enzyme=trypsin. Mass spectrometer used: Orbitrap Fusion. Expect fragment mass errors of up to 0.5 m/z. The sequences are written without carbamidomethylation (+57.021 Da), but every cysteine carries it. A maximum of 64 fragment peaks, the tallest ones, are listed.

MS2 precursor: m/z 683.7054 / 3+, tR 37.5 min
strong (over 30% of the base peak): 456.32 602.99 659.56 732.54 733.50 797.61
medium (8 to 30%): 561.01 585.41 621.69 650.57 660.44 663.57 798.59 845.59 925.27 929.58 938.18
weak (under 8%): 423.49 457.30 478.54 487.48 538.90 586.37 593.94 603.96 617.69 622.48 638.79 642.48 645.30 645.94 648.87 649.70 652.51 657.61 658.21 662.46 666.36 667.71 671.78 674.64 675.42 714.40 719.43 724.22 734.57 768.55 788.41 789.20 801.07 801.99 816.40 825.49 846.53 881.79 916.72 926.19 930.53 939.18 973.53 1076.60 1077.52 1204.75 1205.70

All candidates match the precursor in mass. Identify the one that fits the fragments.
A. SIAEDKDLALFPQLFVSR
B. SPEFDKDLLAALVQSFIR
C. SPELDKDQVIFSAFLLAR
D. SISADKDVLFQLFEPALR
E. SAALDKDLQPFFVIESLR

(D)
b and y ion matches: 8 for A, 4 for B, 4 for C, 22 for D and 8 for E.

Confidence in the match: firm
What each peak is:
- 456.32: y4+
- 457.30: y4+ iso1
- 538.90: b10++
- 561.01: y9++
- 585.41: y5+
- 586.37: y5+ iso1
- 602.99: b11++
- 650.57: b12-H2O++
- 659.56: b12++
- 732.54: y6+
- 733.50: y6+ iso1
- 797.61: b14++
- 816.40: b8+
- 845.59: y7+
- 846.53: y7+ iso1
- 925.27: y16++
- 929.58: b9+
- 930.53: b9+ iso1
- 938.18: b17++
- 973.53: y8+
- 1076.60: b10+
- 1077.52: b10+ iso1
- 1204.75: b11+
- 1205.70: b11+ iso1